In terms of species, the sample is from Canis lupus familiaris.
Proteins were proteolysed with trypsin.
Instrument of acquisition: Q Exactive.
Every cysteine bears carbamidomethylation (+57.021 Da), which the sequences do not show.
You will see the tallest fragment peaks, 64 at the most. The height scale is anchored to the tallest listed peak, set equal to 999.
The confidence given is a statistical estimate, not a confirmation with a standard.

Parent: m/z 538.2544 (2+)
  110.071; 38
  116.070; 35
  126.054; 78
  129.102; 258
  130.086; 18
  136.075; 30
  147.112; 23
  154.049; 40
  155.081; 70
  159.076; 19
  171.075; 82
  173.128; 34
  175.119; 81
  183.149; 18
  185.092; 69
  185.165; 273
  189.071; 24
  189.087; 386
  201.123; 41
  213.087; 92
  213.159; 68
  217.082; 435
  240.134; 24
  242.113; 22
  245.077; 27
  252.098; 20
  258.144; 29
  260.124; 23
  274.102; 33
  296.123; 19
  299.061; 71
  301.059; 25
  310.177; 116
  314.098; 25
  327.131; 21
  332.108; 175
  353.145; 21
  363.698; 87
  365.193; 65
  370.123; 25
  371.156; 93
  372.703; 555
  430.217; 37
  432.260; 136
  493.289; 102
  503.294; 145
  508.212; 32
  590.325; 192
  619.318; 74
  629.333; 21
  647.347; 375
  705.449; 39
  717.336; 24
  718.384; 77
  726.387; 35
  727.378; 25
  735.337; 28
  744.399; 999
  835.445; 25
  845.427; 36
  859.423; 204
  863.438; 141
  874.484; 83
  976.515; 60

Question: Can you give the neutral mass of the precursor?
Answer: Computed: 1074.494 Da. Method: (m/z − 1.00728) × 2.

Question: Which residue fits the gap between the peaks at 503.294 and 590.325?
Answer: The spacing of 87.031 matches serine (S), whose residue mass is 87.032.

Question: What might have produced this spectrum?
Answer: SEDPGSAGSIR
Conf.: 0.99

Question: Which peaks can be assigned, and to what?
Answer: 175.119: y1 +R; 432.260: y4 +GSI; 503.294: y5 +A; 590.325: y6 +S; 647.347: y7 +G; 744.399: y8 +P; 372.703: y8^2; 859.423: y9 +D; 430.217: y9^2; 217.082: b2 +SE; 332.108: b3 +D; 629.333: y7-H2O; 726.387: y8-H2O; 727.378: y8-NH3; 363.698: y8-H2O^2; 314.098: b3-H2O; 189.087: a2; 155.081: int. PG; 159.076: int. SA; 173.128: int. SI-CO; 185.092: int. DP-CO; 201.123: int. SI; 213.087: int. DP; 240.134: int. GSI-H2O; 242.113: int. PGS; 245.077: int. ED; 258.144: int. GSI

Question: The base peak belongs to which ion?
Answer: What appears at m/z 744.399 is y8, namely the last 8 residues (PGSAGSIR), charge 1+.

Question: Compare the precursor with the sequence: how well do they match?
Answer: Taking 538.2544 as the calculated m/z, the error equals +0.1 ppm.

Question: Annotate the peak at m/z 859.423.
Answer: For m/z 859.423, the assignment is y9: the last 9 residues (DPGSAGSIR), charge 1+.

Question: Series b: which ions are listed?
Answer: b2 and b3.